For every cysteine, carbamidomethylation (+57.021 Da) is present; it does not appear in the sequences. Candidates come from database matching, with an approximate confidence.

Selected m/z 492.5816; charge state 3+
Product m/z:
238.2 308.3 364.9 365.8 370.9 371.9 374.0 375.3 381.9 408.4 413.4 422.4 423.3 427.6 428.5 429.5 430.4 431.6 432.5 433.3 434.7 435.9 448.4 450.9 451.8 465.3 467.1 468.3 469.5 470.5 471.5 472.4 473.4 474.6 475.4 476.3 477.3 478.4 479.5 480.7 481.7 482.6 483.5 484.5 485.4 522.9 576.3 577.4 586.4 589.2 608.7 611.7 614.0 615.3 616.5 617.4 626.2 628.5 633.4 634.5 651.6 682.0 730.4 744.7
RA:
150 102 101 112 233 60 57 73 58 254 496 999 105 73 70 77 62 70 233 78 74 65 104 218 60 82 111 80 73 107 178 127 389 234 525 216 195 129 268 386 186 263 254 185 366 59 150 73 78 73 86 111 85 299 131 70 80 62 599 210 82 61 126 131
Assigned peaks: 730.4: y6+, 365.8: y6++, 422.4: y7++ +L, 479.5: y8++ +N, 633.4: b5+, 473.4: b8++ +LQA, 522.9: b9++ +V, 651.6: b11++ +QE, 615.3: b5-H2O+, 616.5: b5-H2O+ isotope, 634.5: b5+ isotope
First choice: (pyro)-QM(ox)LFNLQAVQER
Confidence: 0.75
Competing matches: none close
Neutral mass: 1474.723 Da

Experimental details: The sample is from Homo sapiens. The proteins underwent trypsin digestion. The measurements used LTQ Orbitrap Elite as the mass spectrometer and CID for fragmentation. Low-resolution MS/MS; allow 0.5 m/z on fragment masses.